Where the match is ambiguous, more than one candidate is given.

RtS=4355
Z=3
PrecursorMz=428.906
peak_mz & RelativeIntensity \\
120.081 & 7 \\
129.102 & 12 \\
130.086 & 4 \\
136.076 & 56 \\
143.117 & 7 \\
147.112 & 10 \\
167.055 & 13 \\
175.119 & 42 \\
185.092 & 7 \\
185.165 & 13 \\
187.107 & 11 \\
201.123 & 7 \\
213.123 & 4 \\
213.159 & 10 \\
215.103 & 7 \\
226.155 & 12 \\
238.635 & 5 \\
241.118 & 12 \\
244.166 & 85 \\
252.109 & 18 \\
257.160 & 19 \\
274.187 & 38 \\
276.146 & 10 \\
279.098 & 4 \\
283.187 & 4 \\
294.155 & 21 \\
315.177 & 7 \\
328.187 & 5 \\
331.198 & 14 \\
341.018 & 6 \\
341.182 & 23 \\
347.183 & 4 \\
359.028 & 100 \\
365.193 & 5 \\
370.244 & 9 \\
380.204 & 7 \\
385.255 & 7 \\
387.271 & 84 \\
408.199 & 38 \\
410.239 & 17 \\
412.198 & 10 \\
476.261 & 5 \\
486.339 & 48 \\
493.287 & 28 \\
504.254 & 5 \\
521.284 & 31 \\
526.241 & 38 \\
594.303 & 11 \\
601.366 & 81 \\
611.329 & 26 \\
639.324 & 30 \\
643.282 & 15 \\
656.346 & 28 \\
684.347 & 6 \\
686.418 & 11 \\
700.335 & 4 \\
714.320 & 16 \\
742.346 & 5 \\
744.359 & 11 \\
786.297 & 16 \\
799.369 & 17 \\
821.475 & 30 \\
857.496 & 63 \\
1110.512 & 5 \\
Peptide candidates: {"GVHNLYDVLVR": 0.99}
Elemental formula: C58H93N17O16 | Calculated mass: 1283.6986 Da | Bonds covered: 8 of 10 | Neutral mass: 1283.696 Da
Fragment matches: 175.119 [y1] | 274.187 [y2] | 387.271 [y3] | 486.339 [y4] | 601.366 [y5] | 294.155 [b3] | 408.199 [b4] | 521.284 [b5] | 684.347 [b6] | 799.369 [b7] | 257.160 [y2-NH3] | 370.244 [y3-NH3] | 276.146 [b3-H2O] | 504.254 [b5-NH3] | 129.102 [a2] | 380.204 [a4] | 493.287 [a5] | 656.346 [a6] | 328.187 [int(DVL)] | 365.193 [int(HNL)] | 136.076 [imm(Y)]

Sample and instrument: Conditions of this sample: organism: Cuerna striata; material: spermatostyles (pooled from several males); extract: SDS-PAGE gel slice, in-gel tryptic digest; fraction: gel slice 3. Digestion was done with trypsin. The mass spectrometer used for acquisition was Orbitrap Fusion Lumos.